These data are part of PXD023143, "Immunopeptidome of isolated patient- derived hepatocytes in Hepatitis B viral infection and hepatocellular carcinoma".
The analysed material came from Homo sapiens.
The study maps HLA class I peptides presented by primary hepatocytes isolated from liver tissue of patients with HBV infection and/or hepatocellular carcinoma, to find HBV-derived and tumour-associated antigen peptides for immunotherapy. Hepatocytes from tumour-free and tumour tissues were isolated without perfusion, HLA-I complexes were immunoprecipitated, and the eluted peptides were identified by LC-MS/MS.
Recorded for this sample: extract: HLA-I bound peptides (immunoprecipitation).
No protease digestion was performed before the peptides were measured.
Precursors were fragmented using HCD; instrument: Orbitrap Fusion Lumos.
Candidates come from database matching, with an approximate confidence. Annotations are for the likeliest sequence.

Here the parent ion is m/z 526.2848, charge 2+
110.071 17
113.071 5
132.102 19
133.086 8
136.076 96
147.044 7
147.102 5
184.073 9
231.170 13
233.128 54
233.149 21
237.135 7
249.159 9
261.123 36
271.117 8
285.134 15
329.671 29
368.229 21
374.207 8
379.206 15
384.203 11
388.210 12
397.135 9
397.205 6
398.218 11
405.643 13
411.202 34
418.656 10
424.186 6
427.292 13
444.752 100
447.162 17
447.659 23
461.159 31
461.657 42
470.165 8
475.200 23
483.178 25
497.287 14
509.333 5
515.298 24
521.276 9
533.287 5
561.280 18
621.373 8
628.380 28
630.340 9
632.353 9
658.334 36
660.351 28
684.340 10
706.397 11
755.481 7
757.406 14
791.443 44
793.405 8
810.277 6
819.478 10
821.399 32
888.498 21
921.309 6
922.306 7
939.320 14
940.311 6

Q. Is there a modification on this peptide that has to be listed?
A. None to report.

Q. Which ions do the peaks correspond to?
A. 444.75 is y7++, 136.08 is immonium Y, 233.13 is a2+, 791.44 is y6+, 658.33 is int(PYIFH), 261.12 is b2+, 411.20 is b6++, 821.40 is b6+, 628.38 is y5+, 515.30 is y4+, 888.50 is y7+, 368.23 is y3+, 132.10 is y1+, 561.28 is int(YIFH), 110.07 is immonium H, 285.13 is int(FH), 757.41 is int(PYIFHV), 497.29 is y4-H2O+, 231.17 is y2+, 384.20 is int(FHV), 398.22 is int(IFH), 684.34 is b5+, 521.28 is int(PYIF), 374.21 is int(PYI), 793.41 is a6+, 237.14 is int(HV), 424.19 is b3+

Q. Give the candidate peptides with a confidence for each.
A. YPYIFHVL
ID confidence: confident, 99%
Other contenders: none in contention

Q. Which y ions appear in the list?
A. y1, y2, y3, y4, y5, y6 and y7.